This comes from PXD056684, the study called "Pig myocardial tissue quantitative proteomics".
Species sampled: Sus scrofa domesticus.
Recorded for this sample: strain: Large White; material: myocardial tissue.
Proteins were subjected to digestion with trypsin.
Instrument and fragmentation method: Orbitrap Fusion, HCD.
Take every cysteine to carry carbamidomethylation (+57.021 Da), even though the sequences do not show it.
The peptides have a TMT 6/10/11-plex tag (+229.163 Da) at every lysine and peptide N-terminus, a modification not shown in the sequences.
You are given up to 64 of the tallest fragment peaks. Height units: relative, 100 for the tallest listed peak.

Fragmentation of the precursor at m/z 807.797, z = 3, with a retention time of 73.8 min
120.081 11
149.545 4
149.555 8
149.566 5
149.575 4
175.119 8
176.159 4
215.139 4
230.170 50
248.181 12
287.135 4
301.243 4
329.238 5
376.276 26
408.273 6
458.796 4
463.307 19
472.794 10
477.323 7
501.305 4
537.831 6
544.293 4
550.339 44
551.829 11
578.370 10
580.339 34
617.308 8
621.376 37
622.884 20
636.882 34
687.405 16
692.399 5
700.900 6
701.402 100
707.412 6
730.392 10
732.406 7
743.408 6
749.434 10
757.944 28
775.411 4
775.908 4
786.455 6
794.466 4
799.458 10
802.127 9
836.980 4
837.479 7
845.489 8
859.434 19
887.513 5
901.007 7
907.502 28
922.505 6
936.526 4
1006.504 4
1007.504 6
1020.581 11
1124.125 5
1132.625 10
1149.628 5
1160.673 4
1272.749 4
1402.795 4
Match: VKEEGTGLELTGQASSK
P(correct): 0.98
Modified residues: only the fixed ones; Formula: C96[13C]12H184N23[15N]3O35; Theoretical neutral mass: 2420.3731 Da; Cleavages seen: 14 of 16; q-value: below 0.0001; Order taken from the database: K2-E3, T11-G12
Fragment assignments:
ion	m/z
y1+	376.276
y2+	463.307
y3+	550.339
y4+	621.376
y5+	749.434
y7+	907.502
y8+	1020.581
y9+	1149.628
b1+	329.238
b3++	408.273
b4++	472.794
b5++	501.305
b6++	551.829
b7++	580.339
b8+	1272.749
b8++	636.882
b9++	701.402
b10++	757.944
b12++	836.980
b13++	901.007
b14++	936.526
y5-NH3+	732.406
b9-H2O++	692.399
b11-H2O++	799.458
a1+	301.243
p-NH3+++	802.127
int. LT	215.139
int. TGQ	287.135
cleaved tag	230.170
b12++ M+1	837.479
Apparently also in the isolation window: SENGLEFTSSGSANTETTK/3 at m/z 806.74, with y2+ 477.323, y3+ 578.370, b4+ 617.308, y4+ 707.412, b5+ 730.392, b6+ 859.434, y6+ 922.505, b7+ 1006.504